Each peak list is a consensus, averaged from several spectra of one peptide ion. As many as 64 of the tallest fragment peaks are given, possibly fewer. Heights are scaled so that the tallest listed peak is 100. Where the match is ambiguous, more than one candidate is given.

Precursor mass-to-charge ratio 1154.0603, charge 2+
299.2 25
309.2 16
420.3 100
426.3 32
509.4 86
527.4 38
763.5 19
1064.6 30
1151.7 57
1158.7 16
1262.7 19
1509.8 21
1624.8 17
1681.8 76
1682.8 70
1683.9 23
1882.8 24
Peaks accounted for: 420.3 is y(3); 1064.6 is y(10); 1151.7 is y(11); 1509.8 is y(14); 1624.8 is y(15); 1681.8 is y(16); 426.3 is b(4); 527.4 is b(5); 1262.7 is y(12)-NH3; 309.2 is b(3)-H2O; 509.4 is b(5)-H2O; 299.2 is a(3); 1682.8 is y(16) M+1
Peptide: NVLVTVGDDDQSSSQASAIC[+57.0215]LK
Posterior probability: 90%
Mods: carbamidomethylation on C20; Matched intensity: 88%; Cleavages seen: 8 of 21; Order taken from the database: N1-V4, D9-Q11, S13-I19, C20-K22

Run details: The biological material was derived from Zea mays. The peptide ions were fragmented by HCD. Fragment masses are of low resolution, good to about 0.5 m/z.